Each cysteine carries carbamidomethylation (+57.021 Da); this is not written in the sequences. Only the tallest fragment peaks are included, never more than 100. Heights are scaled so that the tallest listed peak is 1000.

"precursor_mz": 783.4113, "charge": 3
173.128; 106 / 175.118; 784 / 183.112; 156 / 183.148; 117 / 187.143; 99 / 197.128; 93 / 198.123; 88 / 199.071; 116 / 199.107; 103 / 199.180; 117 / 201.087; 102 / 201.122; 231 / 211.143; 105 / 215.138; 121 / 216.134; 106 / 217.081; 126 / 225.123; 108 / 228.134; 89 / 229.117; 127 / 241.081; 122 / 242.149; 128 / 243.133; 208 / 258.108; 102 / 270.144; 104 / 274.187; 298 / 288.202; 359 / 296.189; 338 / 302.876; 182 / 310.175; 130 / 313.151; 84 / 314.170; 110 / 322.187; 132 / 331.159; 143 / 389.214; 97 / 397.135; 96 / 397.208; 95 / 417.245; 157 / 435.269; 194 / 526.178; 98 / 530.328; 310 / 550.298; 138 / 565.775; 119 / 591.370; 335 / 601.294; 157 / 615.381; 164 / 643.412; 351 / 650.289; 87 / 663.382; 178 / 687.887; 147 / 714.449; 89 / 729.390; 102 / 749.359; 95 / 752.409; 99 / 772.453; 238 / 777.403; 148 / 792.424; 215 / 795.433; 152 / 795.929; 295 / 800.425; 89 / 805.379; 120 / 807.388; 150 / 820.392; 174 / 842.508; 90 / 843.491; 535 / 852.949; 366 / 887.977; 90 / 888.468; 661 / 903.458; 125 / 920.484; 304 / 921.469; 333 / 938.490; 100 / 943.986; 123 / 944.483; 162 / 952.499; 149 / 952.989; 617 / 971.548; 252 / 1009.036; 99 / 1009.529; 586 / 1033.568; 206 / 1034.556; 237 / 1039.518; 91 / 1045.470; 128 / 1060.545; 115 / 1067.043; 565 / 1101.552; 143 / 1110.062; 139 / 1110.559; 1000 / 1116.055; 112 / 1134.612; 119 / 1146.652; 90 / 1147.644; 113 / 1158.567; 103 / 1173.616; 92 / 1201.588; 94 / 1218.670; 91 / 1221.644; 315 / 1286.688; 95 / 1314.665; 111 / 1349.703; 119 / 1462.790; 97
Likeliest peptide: KSDLEANSEALIQ[+0.9840]EIDFLRR - 90%
PTMs: deamidation on Q13
Molecular formula: C101H166N28O36
Theoretical neutral mass: 2347.2020 Da
Precursor mass error: +4.3 ppm
Share of listed intensity explained: 40%
Annotated peaks: y1 = 175.12, b2-18 = 198.12, b2-17 = 199.11, b2 = 216.13, y4^2 = 296.19, b3-18 = 313.15, internal-LEA = 314.17, b3 = 331.16, y4 = 591.37, y11^2 = 687.89, y12^2 = 752.41, parent-18^3 = 777.40, y13^2 = 795.93, y14^2 = 852.95, y15^2 = 888.47, y16-18^2 = 943.99, y16-17^2 = 944.48, y16^2 = 952.99, y17^2 = 1009.53, b10 = 1045.47, y8-17 = 1060.55, y18^2 = 1067.04, y19-18^2 = 1101.55, y19^2 = 1110.56, b11 = 1158.57, y9-17 = 1173.62

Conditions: Sample species: Mus musculus. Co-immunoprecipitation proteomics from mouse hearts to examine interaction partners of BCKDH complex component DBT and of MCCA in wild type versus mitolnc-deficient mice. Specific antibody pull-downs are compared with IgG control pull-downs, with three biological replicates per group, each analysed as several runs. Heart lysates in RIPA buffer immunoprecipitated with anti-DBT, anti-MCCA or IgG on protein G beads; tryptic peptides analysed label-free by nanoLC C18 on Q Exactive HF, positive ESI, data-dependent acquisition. The enzyme used for digestion was trypsin. Fragmentation: HCD.